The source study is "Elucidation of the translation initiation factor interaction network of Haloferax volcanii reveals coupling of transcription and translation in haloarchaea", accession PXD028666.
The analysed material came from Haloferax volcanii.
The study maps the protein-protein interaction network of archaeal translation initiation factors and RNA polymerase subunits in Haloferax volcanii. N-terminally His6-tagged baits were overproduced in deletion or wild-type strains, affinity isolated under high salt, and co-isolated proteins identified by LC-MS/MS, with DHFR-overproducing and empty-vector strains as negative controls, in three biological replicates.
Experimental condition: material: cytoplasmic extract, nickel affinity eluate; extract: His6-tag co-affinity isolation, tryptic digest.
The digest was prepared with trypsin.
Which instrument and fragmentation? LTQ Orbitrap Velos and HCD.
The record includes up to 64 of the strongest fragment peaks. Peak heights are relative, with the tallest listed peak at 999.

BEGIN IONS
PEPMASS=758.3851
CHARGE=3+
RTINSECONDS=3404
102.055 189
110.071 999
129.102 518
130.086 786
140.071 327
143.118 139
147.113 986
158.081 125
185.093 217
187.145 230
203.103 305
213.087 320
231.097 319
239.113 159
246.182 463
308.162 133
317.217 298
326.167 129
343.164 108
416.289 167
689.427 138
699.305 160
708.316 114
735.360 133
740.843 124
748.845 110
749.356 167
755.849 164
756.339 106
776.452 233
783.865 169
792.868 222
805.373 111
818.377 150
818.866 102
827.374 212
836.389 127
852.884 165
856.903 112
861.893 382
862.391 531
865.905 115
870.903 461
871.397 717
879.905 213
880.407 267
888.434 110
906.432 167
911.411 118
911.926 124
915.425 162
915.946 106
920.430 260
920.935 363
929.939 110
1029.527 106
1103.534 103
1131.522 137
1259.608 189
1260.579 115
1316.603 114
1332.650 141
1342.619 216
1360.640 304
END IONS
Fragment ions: 102.055 = a1, 110.071 = H immonium, 129.102 = y1-H2O, 130.086 = y1-NH3, 147.113 = y1, 203.103 = a2, 213.087 = b2-H2O, 231.097 = b2, 239.113 = int. TH, 246.182 = y2, 317.217 = y3, 326.167 = b3-H2O, 416.289 = y4, 689.427 = y7, 740.843 = b12-NH3^2, 749.356 = b12^2, 776.452 = y8, 783.865 = b13-H2O^2, 792.868 = b13^2, 827.374 = b14-H2O^2, 836.389 = b14^2, 870.903 = b15-H2O^2, 871.397 = b15-NH3^2, 879.905 = b15^2, 880.407 = b15^2 13C, 920.430 = b16-H2O^2, 920.935 = b16-NH3^2, 1103.534 = a9, 1131.522 = b9, 1259.608 = b10, 1332.650 = a11, 1342.619 = b11-H2O, 1360.640 = b11
Best hit: ETIEEIREMQTHSSSVVAVK
Posterior probability: 0.99
Other possibilities: none found
PTMs: none
Matched intensity: 68%
Bonds covered: 12 of 19
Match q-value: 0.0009
Measured neutral mass: 2272.133 Da
Specificity: one end was not made by the enzyme
Stretches of unproven order: E1-T2, I3-M9